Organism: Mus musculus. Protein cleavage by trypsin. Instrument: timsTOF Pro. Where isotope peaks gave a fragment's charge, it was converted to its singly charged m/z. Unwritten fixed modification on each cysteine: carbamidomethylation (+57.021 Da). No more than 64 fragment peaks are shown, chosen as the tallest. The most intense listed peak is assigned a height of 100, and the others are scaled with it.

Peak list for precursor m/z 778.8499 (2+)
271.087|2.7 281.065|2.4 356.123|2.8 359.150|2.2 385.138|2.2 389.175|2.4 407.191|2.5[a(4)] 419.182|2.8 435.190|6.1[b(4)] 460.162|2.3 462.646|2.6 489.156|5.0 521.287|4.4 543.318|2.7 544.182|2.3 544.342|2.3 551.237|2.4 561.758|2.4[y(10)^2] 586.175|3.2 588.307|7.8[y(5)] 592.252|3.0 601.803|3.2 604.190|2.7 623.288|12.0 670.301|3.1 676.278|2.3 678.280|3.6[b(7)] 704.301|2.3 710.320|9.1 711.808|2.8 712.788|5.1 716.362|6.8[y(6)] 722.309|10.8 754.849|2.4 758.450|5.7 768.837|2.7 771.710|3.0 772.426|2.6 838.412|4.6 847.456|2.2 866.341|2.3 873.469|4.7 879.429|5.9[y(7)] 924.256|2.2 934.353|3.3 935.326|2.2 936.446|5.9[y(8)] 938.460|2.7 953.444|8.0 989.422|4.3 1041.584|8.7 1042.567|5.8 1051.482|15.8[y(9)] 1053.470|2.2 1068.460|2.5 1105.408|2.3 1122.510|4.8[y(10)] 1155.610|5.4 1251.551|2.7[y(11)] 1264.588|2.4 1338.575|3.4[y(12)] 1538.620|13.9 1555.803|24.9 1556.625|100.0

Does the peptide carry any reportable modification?
The answer is yes: deamidation on N6.

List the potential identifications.
FASEAN[Deamidated]GYQDNIAR (prob. 99%)

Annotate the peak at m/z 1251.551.
The ion at m/z 1251.551 is y(11), corresponding to the last 11 residues (EANGYQDNIAR), charge 1+.

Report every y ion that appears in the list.
y5, y6, y7, y8, y9, y10, y11 and y12.

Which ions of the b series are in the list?
b4 and b7.

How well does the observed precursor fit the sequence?
The m/z calculates to 778.8524, so the error is -3.2 ppm.